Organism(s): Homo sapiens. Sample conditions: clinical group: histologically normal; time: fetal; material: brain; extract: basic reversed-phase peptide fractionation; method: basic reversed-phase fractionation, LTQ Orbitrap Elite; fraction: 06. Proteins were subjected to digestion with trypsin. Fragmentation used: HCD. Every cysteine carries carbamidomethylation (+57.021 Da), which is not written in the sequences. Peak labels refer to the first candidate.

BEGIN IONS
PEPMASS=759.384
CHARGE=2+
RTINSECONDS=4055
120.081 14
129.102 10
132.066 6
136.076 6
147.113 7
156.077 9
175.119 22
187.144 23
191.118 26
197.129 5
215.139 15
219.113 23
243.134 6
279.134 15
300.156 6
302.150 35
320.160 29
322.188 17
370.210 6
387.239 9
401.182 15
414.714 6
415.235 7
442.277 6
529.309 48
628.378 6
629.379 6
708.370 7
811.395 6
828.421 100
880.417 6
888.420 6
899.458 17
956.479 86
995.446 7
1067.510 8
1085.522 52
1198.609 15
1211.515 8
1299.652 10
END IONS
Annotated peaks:
y1 175.119
y4 442.277
y5 529.309
y8 828.421
y8++ 414.714
y9 899.458
y10 956.479
y11 1085.522
y12 1198.609
y13 1299.652
b2 219.113
b3 320.160
y8-NH3 811.395
y11-H2O 1067.510
b3-H2O 302.150
b4-H2O 415.235
a2 191.118
int. TI-CO 187.144
int. TI-H2O 197.129
int. TI 215.139
int. IQ(+0.98) 243.134
int. IQ(+0.98)G 300.156
F immonium 120.081
Best match: AFTIQ(+0.98)GAPSDSGPLR
ID confidence: 99%
Modifications: deamidation on Q5
Chemical formula: C66H104N18O23
Intensity explained: 80%
Backbone bonds with an ion: 9 of 14